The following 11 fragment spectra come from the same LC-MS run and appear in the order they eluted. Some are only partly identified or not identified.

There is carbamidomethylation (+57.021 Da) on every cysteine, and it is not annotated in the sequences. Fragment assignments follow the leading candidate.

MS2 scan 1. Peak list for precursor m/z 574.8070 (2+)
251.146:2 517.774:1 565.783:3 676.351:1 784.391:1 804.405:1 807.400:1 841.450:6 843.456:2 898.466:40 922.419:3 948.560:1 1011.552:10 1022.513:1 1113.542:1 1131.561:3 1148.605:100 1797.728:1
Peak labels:
- y8, 841.450
- y9, 898.466
- y10, 1011.552
- b2, 251.146
Top hit: HLGPSNVATRP (very likely)
Cleavages seen: 3 of 10

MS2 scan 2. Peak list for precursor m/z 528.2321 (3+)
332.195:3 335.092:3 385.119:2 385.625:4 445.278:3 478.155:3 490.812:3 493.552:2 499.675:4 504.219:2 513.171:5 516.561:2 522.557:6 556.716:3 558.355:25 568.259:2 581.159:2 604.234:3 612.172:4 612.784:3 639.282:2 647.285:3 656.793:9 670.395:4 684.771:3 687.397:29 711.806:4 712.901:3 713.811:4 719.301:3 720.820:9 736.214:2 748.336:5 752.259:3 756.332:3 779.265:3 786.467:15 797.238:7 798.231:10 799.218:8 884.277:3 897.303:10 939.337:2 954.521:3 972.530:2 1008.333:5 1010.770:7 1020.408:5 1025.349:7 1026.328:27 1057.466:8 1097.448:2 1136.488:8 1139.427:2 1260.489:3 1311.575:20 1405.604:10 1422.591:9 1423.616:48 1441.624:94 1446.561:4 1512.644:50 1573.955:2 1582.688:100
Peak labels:
- y3, 332.195
- y4, 445.278
- y5, 558.355
- y6, 687.397
- y7, 786.467
- y11^2, 612.784
- y12, 1311.575
- y13^2, 720.820
- y14^2, 756.332
- b8, 797.238
- b10, 1025.349
- y9-H2O^2, 504.219
- y10-NH3, 1136.488
- y10-H2O^2, 568.259
- y12-H2O^2, 647.285
- y13-H2O, 1422.591
- y13-NH3, 1423.616
- y13-H2O^2, 711.806
- prec-NH3^3, 522.557
- prec, 1582.688
Top hit: AAESAQGEVEILNAK, carrying an iron(III) ion in place of three protons (+52.911 Da) at an undetermined site (very likely)

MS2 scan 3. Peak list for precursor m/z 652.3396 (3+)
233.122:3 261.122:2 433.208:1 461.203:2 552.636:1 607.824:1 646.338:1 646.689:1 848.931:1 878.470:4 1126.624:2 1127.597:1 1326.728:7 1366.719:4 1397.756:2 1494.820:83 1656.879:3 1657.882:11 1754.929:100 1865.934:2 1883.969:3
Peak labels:
- y11, 1126.624
- y13, 1326.728
- y14, 1397.756
- y15, 1494.820
- y16, 1657.882
- y17, 1754.929
- y18, 1883.969
- b4, 461.203
- a4, 433.208
- prec-H2O^3, 646.338
- internal PY, 261.122
Top hit: AEPYPAISPTRPELSAAGK (very likely)
Cleavages seen: 7 of 18

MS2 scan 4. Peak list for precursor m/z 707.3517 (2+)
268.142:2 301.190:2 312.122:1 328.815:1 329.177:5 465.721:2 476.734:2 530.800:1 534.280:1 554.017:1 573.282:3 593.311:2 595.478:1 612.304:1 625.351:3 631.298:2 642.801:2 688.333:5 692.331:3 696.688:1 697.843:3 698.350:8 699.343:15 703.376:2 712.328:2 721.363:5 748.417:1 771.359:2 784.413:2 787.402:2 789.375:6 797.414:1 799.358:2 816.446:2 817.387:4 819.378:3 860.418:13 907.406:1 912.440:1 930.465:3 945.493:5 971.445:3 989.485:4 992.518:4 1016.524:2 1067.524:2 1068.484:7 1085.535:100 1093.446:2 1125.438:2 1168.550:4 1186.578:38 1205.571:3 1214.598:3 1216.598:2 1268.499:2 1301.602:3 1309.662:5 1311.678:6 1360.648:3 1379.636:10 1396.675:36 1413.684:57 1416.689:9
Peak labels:
- y6, 688.333
- y7, 789.375
- y8, 860.418
- y10, 1085.535
- y11, 1186.578
- b3, 329.177
- b9, 930.465
- y7-H2O, 771.359
- y9-NH3, 971.445
- y10-H2O, 1067.524
- y10-NH3, 1068.484
- y11-H2O, 1168.550
- b9-H2O, 912.440
- a3, 301.190
- prec-H2O^2, 698.350
Top hit: NLTPQATGFSQIH (near certain)
Cleavages seen: 6 of 12

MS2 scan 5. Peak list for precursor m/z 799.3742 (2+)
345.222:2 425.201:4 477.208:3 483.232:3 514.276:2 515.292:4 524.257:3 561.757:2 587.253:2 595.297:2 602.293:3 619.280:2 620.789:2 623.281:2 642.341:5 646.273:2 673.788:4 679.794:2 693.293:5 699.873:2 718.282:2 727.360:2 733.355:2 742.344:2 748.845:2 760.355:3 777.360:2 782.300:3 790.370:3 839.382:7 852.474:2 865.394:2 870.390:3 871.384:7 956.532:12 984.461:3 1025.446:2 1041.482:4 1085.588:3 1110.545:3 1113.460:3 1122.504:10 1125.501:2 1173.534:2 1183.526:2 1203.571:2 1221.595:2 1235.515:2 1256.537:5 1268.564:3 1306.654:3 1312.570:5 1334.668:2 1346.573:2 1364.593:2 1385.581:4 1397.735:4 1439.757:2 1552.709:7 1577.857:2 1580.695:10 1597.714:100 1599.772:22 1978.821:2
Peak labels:
- y3, 425.201
- y5, 595.297
- y6, 742.344
- y7, 871.384
- y8, 984.461
- y9, 1041.482
- y12, 1385.581
- y12^2, 693.293
- b7, 727.360
- b11, 1173.534
- b8-NH3, 839.382
- prec-H2O^2, 790.370
Top hit: VINDDGLEM[Oxidation]AVDYK (very likely)
Cleavages seen: 7 of 13

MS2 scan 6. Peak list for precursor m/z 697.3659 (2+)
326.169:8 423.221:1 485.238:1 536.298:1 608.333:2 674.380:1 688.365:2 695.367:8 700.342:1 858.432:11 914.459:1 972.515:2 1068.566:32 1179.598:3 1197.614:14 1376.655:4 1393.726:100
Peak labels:
- y6, 608.333
- y7, 695.367
- y8, 858.432
- y10, 1068.566
- y11, 1197.614
- b3, 326.169
- b4, 423.221
- b5, 536.298
- b9, 914.459
- y11-H2O, 1179.598
- prec-H2O^2, 688.365
- prec, 1393.726
Top hit: PVEPIYSGALGYK (near certain)
Cleavages seen: 7 of 12

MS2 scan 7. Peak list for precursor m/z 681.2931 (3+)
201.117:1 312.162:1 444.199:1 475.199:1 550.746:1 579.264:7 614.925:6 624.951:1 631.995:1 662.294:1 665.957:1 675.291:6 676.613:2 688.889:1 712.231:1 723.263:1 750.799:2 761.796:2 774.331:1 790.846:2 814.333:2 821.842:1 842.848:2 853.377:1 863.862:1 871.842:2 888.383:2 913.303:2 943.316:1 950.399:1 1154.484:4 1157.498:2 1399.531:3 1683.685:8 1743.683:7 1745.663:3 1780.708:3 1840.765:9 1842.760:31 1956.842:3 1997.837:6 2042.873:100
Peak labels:
- y6, 662.294
- y8, 888.383
- y16^2, 871.842
- b11, 1154.484
- b16, 1683.685
- b17, 1780.708
- prec-H2O^3, 675.291
Top hit: SLVDQVTSTAVPESTDPDK and an iron(III) ion in place of three protons (+52.911 Da), position not fixed by the fragments (long shot)

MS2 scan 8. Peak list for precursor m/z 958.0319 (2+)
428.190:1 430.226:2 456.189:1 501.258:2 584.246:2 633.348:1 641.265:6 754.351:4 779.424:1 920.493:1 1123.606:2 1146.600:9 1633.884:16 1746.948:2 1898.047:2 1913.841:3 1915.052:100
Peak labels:
- y4, 430.226
- y5, 501.258
- y11, 1123.606
- y17, 1633.884
- y18, 1746.948
- prec, 1915.052
Top hit: APIPATAGLGNPIQLAPGEK (very likely)
Cleavages seen: 5 of 19

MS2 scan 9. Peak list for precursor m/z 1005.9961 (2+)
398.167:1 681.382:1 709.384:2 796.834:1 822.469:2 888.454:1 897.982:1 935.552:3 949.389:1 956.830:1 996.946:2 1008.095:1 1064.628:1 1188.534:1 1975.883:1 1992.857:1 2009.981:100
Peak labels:
- y10, 1188.534
- b7, 709.384
- b8, 822.469
- b9, 935.552
Top hit: VPNADLVLLQCPEDMPAK with an M+1 precursor (toss-up)

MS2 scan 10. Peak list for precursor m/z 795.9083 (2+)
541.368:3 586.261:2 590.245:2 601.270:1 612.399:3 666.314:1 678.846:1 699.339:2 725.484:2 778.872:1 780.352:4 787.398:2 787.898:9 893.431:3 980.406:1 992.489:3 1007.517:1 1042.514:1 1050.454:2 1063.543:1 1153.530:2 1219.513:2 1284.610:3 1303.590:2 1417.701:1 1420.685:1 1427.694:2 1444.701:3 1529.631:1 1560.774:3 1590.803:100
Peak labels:
- y5, 541.368
- y6, 612.399
- y7, 725.484
- y13, 1420.685
- b10, 1050.454
- b14, 1444.701
- b14-NH3, 1427.694
- prec-NH3^2, 787.398
- prec, 1590.803
Top hit: AVSNVNDIIAPALIK with an iron(III) ion in place of three protons (+52.911 Da) (unlocalised) (toss-up)

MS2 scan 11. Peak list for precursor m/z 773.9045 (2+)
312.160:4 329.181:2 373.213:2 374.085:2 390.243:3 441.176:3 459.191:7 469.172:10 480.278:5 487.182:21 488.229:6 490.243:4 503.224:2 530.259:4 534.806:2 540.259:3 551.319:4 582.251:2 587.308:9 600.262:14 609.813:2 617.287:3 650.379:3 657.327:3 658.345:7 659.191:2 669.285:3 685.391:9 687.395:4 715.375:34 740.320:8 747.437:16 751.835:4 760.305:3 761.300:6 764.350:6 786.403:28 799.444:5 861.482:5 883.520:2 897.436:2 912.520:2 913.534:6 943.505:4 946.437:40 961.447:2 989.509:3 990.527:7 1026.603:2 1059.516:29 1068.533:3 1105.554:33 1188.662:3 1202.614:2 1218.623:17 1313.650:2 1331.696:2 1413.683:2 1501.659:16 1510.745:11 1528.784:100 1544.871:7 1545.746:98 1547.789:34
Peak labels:
- y4, 480.278
- y5, 551.319
- y6, 650.379
- y7, 747.437
- y8, 861.482
- y9, 990.527
- y10, 1105.554
- y11, 1218.623
- y11^2, 609.813
- y12, 1331.696
- b3, 329.181
- b8, 897.436
- b12, 1313.650
- b3-NH3, 312.160
- b5-NH3, 540.259
Top hit: QSIIDENPVAVFSK (near certain)
Cleavages seen: 10 of 13

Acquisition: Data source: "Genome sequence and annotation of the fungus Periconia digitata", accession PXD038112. Sample organism: Periconia digitata. Conditions of this sample: strain: Y3 (CNCM I-4278); material: mycelium. Enzymatic digestion was performed using trypsin. Which instrument? timsTOF Pro.